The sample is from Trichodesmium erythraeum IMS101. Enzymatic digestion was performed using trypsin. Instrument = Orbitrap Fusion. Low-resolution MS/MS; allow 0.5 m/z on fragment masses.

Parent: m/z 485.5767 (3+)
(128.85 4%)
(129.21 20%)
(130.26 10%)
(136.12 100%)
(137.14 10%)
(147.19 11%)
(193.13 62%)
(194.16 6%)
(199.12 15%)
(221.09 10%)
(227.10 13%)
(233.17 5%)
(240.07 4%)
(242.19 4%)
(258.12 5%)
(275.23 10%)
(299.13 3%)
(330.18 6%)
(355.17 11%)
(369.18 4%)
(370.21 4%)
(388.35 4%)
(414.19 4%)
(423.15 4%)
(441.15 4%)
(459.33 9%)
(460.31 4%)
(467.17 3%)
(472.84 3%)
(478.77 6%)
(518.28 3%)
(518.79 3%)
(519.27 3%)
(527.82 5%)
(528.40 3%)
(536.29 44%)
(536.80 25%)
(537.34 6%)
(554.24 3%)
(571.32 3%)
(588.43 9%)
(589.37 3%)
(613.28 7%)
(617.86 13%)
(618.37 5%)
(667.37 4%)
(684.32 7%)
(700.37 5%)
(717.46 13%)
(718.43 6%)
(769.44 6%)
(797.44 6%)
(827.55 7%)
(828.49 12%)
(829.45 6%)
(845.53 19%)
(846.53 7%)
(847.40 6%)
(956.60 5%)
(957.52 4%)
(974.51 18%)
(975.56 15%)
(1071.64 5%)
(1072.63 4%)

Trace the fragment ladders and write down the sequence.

For precursor m/z 485.5767 and charge 3+: neutral mass 1453.708 Da.

From a start of water plus a proton (19.018), the y ions read from the C-terminal end:
y1 147.19: +128.17 = K/Q
y2 275.23: +128.04 = K/Q
y3 388.35: +113.12 = L/I
y4 459.33: +70.98 = A
y5 588.43: +129.10 = E
y6 717.46: +129.03 = E
y7 845.53: +128.07 = K/Q
y8 974.51: +128.98 = E
y9 1071.64: +97.13 = P
MH+ exceeds the last y ion by 383.08, corresponding to a gap (residues unknown)

Sequence with mass gaps: <gap 383.08>PE(K/Q)EEAL(K/Q)(K/Q). L stands for leucine or isoleucine, which have the same mass.

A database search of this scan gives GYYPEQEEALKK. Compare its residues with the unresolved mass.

The gap of 383.08 is GYY, calculated 383.148.
Total: 1453.709 Da calculated, 1453.708 Da from the precursor.

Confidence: near certain
Fragment assignments: 129.21: y1-H2O or y2-H2O^2; 136.12: Y immonium; 147.19: y1; 193.13: a2; 221.09: b2; 275.23: y2; 388.35: y3; 459.33: y4; 536.29: y9^2; 588.43: y5; 589.37: y5 M+1; 617.86: y10^2; 700.37: y6-NH3; 717.46: y6; 718.43: y6 M+1; 828.49: y7-NH3; 829.45: y7-NH3 M+1; 845.53: y7; 846.53: y7 M+1; 974.51: y8; 1071.64: y9; 1072.63: y9 M+1